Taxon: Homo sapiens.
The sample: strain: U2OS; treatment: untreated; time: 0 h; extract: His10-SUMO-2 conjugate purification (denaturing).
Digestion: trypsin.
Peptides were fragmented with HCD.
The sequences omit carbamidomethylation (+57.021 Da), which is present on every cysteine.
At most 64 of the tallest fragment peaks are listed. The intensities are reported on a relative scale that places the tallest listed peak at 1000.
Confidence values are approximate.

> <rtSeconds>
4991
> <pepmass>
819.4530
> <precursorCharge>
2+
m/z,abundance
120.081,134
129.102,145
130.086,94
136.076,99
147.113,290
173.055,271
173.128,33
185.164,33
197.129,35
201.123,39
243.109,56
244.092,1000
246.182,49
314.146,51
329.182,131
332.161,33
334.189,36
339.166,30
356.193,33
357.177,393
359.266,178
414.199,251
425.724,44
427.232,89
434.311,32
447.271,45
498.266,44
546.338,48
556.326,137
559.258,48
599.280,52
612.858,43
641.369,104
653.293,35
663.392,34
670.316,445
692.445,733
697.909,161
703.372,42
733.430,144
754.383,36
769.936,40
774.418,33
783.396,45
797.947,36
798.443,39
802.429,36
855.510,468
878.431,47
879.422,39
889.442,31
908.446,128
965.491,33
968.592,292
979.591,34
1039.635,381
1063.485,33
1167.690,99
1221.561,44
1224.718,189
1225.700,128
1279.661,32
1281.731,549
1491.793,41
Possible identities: {"[Carbamyl]-EALGGQALYPHVLVK": "99%"}
Mods: carbamylation on the N-terminus
Elemental formula: C75H120N20O21
Error: -1.4 ppm
Cleavages seen: 12 of 14
Protein match: Heterogeneous nuclear ribonucleoprotein U-like protein 1 (HNRNPUL1, Q9BUJ2)
Residues: 361-375
Measured neutral mass: 1636.891 Da
Order taken from the database: P10-V12
Peak identities: 129.102 [y1-H2O] | 130.086 [y1-NH3] | 136.076 [imm. Y] | 147.113 [y1] | 173.055 [b1] | 243.109 [internal GGQ] | 244.092 [b2] | 246.182 [y2] | 314.146 [internal GGQA] | 329.182 [a3] | 334.189 [internal PHV] | 339.166 [b3-H2O] | 356.193 [internal LGGQ] | 357.177 [b3] | 359.266 [y3] | 414.199 [b4] | 447.271 [internal PHVL] | 546.338 [internal PHVLV] | 599.280 [b6] | 612.858 [y11 2+] | 641.369 [y12 2+] | 653.293 [b7-NH3] | 670.316 [b7] | 692.445 [y6] | 697.909 [y13 2+] | 733.430 [y14 2+] | 783.396 [b8] | 855.510 [y7] | 968.592 [y8] | 1039.635 [y9] | 1167.690 [y10] | 1224.718 [y11] | 1281.731 [y12] | 1491.793 [b14]